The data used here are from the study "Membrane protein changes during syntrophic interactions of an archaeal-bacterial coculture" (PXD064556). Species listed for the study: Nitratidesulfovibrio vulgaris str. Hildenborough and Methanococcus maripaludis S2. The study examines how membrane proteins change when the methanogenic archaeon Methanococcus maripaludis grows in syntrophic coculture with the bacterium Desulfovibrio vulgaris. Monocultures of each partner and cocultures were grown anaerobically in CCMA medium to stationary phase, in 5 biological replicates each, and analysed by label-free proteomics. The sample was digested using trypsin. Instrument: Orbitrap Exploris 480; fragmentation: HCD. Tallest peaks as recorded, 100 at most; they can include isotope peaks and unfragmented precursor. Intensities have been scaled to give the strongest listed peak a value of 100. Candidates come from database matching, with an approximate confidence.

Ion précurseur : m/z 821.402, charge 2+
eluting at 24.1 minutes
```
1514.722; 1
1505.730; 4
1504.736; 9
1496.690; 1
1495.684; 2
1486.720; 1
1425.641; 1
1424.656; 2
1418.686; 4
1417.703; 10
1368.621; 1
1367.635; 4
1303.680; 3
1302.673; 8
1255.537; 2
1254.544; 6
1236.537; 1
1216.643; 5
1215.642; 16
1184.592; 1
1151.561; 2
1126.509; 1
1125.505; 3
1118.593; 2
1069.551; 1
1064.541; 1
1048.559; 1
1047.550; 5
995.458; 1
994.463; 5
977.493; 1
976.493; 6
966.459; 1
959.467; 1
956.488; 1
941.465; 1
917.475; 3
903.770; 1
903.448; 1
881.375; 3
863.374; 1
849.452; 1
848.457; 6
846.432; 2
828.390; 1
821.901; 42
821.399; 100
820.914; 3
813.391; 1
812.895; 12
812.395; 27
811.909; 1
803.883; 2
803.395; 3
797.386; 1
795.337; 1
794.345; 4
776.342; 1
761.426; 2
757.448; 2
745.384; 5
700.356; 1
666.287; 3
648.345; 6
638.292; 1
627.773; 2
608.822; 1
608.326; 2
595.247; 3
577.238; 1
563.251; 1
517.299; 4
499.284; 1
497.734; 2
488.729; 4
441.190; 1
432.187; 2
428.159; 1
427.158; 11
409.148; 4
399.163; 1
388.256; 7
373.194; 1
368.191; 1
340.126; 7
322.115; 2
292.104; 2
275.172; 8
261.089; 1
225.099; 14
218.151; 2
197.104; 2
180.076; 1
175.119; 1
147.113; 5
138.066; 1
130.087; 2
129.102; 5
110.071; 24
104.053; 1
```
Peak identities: y1 +K 147.11; y2 +A 218.15; y3 +G 275.17; y4 +L 388.26; y5 +E 517.30; y6 +M 648.35; y7 +I 761.43; y8 +S 848.46; y10 +AQ 1047.55; y11 +A 1118.59; y12 +P 1215.64; y12^2+ 608.33; y13 +S 1302.67; y14 +D 1417.70; y15 +S 1504.74; b2 +HS 225.10; b3 +D 340.13; b4 +S 427.16; b6 +PA 595.25; b7 +A 666.29; b8 +Q 794.35; b9 +S 881.38; b9^2+ 441.19; b10 +I 994.46; b10^2+ 497.73; b11 +M 1125.51; b11^2+ 563.25; b12 +E 1254.54; b12^2+ 627.77; b13 +L 1367.64; b14 +G 1424.66; b15 +A 1495.68; y1-H2O 129.10; y1-NH3 130.09; y5-H2O 499.28; y14-H2O^2+ 700.36; y15-H2O 1486.72; b3-H2O 322.12; b4-H2O 409.15; b6-H2O 577.24; b8-H2O 776.34; b9-H2O 863.37; b9-H2O^2+ 432.19; b10-H2O^2+ 488.73; b12-H2O 1236.54; a2 197.10; a4 399.16; a7 638.29; parent-H2O^2+ 812.40; parent^2+ 821.40; internal ME 261.09; internal PAAQ 368.19; imm(M) 104.05; imm(H) 110.07; b4 isotope 428.16; y12^2+ isotope 608.82; parent-H2O^2+ isotope 812.90; parent-H2O^2+ 2nd isotope 813.39; parent^2+ isotope 821.90; b10 isotope 995.46; y10 isotope 1048.56; b11 isotope 1126.51; y12 isotope 1216.64; b12 isotope 1255.54; y13 isotope 1303.68; b15 isotope 1496.69; y15 isotope 1505.73
Proposed peptide: HSDSPAAQSIMELGAK, probability 99%
PTMs: none; Elemental formula: C68H112N20O25S; Theoretical neutral mass: 1640.7828 Da; Matched intensity: 89%; Backbone bonds with an ion: 15 of 15